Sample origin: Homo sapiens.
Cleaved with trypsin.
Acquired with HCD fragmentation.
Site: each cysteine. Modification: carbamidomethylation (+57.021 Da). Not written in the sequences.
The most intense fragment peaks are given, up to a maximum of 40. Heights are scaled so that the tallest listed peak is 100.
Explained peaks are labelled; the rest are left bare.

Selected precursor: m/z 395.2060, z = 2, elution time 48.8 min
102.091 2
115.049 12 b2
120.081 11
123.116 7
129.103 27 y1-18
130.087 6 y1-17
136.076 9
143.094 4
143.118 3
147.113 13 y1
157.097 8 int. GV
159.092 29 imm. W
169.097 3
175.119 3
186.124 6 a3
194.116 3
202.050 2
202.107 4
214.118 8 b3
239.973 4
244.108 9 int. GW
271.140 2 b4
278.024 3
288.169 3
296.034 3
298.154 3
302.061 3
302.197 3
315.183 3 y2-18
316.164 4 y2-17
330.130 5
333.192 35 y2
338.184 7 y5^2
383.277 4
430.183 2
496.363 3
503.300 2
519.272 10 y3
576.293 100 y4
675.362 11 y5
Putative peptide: GGVGWWK (98%)
Modified residues: none; Molecular formula: C39H52N10O8; Mass error: +0.6 ppm; Matched intensity: 76%; Bond coverage: 5 of 6; Protein match: Endoplasmic reticulum lectin 1 (ERLEC1, Q96DZ1); Location: 347-353; Taxon: Homo sapiens; Order taken from the database: none